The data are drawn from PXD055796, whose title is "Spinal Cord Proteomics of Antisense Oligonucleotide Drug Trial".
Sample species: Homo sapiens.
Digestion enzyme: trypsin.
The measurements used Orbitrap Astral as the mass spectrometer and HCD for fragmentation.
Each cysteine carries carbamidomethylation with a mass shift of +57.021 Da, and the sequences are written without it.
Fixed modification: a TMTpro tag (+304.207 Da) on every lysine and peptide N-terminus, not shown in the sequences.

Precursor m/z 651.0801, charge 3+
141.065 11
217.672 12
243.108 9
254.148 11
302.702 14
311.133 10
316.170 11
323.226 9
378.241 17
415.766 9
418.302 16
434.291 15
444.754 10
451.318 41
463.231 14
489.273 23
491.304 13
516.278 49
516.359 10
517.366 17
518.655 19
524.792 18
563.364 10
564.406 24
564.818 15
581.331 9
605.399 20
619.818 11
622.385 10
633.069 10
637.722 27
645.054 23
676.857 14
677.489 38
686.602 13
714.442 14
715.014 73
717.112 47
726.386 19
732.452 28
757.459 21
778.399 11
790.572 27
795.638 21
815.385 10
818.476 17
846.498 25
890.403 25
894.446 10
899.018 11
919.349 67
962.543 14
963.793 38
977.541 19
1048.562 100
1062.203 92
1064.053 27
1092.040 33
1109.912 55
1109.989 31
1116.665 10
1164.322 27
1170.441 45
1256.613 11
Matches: {"LVSQNMALILLK": "99%"}
Modifications: only the fixed ones
Precursor mass error: -0.6 ppm
From protein: Phospholipid-transporting ATPase IB (ATP8A2, Q9NTI2)
Location: 721-732
Observed mass: 1950.218 Da
Residues the ladder does not order: S3-Q4
Assignments:
451.318: y1
564.406: y2
677.489: y3
790.572: y4
418.302: b1
517.366: b2
732.452: b4
846.498: b5
977.541: b6
1048.562: b7
434.291: y1-17
714.442: b4-18
316.170: internal MAL